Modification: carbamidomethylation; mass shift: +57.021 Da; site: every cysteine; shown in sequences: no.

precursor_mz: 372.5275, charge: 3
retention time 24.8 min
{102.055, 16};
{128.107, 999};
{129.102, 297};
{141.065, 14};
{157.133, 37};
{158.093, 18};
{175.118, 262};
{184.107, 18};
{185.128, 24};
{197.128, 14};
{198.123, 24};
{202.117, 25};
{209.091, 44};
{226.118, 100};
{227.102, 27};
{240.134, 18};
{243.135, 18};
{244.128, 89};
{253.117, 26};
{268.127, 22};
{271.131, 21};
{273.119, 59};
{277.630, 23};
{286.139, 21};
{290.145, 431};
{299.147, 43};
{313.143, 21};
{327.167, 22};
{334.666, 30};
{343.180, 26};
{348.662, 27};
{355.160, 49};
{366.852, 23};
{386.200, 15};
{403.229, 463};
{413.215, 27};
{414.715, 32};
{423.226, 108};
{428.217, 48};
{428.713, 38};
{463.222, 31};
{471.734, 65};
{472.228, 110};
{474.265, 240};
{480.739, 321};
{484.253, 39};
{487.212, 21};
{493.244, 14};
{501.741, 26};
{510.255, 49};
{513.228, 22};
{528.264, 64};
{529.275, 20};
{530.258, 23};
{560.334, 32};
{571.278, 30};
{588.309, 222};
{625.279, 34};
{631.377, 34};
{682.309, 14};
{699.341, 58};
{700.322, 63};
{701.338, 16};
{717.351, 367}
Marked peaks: 175.118 [y1 +R] | 290.145 [y2 +D] | 403.229 [y3 +L] | 202.117 [y3 2+] | 474.265 [y4 +A] | 588.309 [y5 +N] | 717.351 [y6 +E] | 423.226 [y7 2+ +K] | 480.739 [y8 2+ +D] | 271.131 [b2 +(+42.01)-LD] | 528.264 [b4 +KE] | 158.093 [y1-NH3] | 273.119 [y2-NH3] | 386.200 [y3-NH3] | 571.278 [y5-NH3] | 699.341 [y6-H2O] | 700.322 [y6-NH3] | 414.715 [y7-NH3 2+] | 471.734 [y8-H2O 2+] | 472.228 [y8-NH3 2+] | 253.117 [b2-H2O] | 510.255 [b4-H2O] | 625.279 [b5-NH3] | 313.143 [b5-NH3 2+] | 348.662 [b6-NH3 2+] | 128.107 [a1] | 243.135 [a2] | 366.852 [precursor-NH3 3+] | 157.133 [int(AL-CO)] | 185.128 [int(AL)] | 244.128 [int(DK)] | 487.212 [int(DKEN)] | 102.055 [immonium E]
Suggested sequence: (+42.01)-LDKENALDR (0.50) or (+42.01)-LDKENAIDR (0.50)
The I/L forms fit the peaks equally well.

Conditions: organism=Homo sapiens. Protease used: trypsin. Dissociation method: HCD.